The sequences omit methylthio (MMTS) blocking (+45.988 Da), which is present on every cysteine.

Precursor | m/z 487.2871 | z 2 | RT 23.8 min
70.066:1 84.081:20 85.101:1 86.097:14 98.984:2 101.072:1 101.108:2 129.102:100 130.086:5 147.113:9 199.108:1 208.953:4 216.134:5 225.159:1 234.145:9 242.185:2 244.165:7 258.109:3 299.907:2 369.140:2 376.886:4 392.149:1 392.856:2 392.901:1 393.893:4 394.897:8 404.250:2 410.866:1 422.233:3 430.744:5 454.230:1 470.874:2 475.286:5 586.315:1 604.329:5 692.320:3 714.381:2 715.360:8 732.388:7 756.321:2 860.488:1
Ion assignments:
- 147.113: y1
- 234.145: y2
- 404.250: y4
- 475.286: y5
- 604.329: y6
- 732.388: y7
- 860.488: y8
- 430.744: y8++
- 242.185: b2
- 129.102: y1-H2O
- 130.086: y1-NH3
- 216.134: y2-H2O
- 586.315: y6-H2O
- 714.381: y7-H2O
- 715.360: y7-NH3
- 422.233: y8-NH3++
- 225.159: b2-NH3
- 258.109: int. EAG
- 84.081: immonium K-NH3
- 86.097: immonium L/I
- 101.072: immonium Q
- 101.108: immonium K
Proposed peptide: IKQEAGLSK [99%]
PTMs: none; Elemental formula: C42H76N12O14; Calculated mass: 972.5604 Da; Matched intensity: 81%; Protein: BRD4-interacting chromatin-remodeling complex-associated protein (BICRA, Q9NZM4); Protein positions: 1312-1320; Taxon: Homo sapiens; Observed mass: 972.560 Da

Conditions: The sample originates from Homo sapiens. Sample conditions: material: nuclear extract of leukemia cells; treatment: anti-BRD4 pull-down; extract: BRD4 immunopurification, on-bead digest. Cleaved with trypsin. For these measurements the instrument was Q Exactive and fragmentation was done by HCD.